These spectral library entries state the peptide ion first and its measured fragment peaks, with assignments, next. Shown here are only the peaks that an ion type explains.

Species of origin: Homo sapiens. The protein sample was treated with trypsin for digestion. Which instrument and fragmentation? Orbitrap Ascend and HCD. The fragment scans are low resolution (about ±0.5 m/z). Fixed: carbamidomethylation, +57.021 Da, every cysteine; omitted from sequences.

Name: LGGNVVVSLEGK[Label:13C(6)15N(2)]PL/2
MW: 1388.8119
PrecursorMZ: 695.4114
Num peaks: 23
171.1 16 b2
229.1 100 y2
325.1 15 b4-NH3
342.1 36 b4
413.2 29 a5
422.2 25 y4
424.2 43 b5-NH3
441.2 44 b5
512.3 12 a6
523.3 46 b6-NH3
540.3 24 b6
551.3 15 y5
622.4 31 b7-NH3
623.4 15 b7-NH3 iso1
639.4 13 b7
664.4 14 y6
686.4 14 parent-H2O^2+
751.5 51 y7
850.6 56 y8
949.6 71 y9
1048.7 18 y10
1145.7 13 y11-NH3
1276.7 15 y13
Estimated probability: 99%

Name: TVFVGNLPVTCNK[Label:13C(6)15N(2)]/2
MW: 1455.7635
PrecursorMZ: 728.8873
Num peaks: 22
173.1 47 a2
201.1 28 b2
252.1 4 y2-NH3
269.0 7 y2
348.2 26 b3
363.8 5 y6^2+
429.2 18 y3
486.2 7 b5-H2O
512.2 4 y4-H2O
530.3 25 y4
531.3 10 y4 iso1
601.3 4 b6-NH3
629.4 7 y5
709.4 9 y6-NH3
726.4 100 y6
822.3 4 y7-NH3
839.5 14 y7
953.5 12 y8
993.6 6 y9-NH3
1010.6 58 y9
1109.6 27 y10
1256.7 23 y11
Estimated probability: 99%

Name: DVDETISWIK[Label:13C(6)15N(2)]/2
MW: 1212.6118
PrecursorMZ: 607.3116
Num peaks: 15
137.2 25 y1-H2O
155.1 11 y1
187.1 100 a2
215.1 26 b2
268.2 12 y2
330.1 17 b3
454.2 24 y3
459.2 13 b4
541.4 31 y4
654.4 19 y5
737.5 25 y6-H2O
755.5 22 y6
884.6 12 y7
981.7 16 y8-H2O
999.6 96 y8
Estimated probability: 99%

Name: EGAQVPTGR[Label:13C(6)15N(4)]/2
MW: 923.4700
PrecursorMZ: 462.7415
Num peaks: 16
167.1 6 y1-H2O
169.1 7 b2-H2O
185.1 9 y1
187.0 6 b2
240.0 6 b3-H2O
343.2 6 y3
368.1 18 b4-H2O
386.1 4 b4
422.2 11 y4-H2O
440.3 100 y4
441.3 5 y4 iso1
539.3 30 y5
650.4 6 y6-NH3
667.4 15 y6
738.5 5 y7
795.4 4 y8
Estimated probability: 99%

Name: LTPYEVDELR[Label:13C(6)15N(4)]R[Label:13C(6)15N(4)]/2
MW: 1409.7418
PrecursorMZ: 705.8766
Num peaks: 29
136.1 3 Y immonium
167.1 3 y1-H2O
185.1 13 y1
187.1 7 a2
215.1 3 b2
404.2 4 y6^2+
446.3 2 y3-H2O
464.3 3 y3
468.9 2 y7^2+
550.4 4 y8^2+
575.4 5 y4-H2O
589.8 15 y9-H2O^2+
593.4 12 y4
598.8 100 y9^2+
604.3 9 b5
649.3 13 y10^2+
690.5 6 y5-H2O
696.9 17 parent-H2O^2+
708.4 4 y5
789.5 5 y6-H2O
807.5 4 y6
918.5 8 y7-H2O
936.5 3 y7
1081.6 6 y8-H2O
1082.7 2 y8-H2O iso1
1099.6 4 y8
1178.6 8 y9-H2O
1196.6 10 y9
1226.7 4 b10
Estimated probability: 99%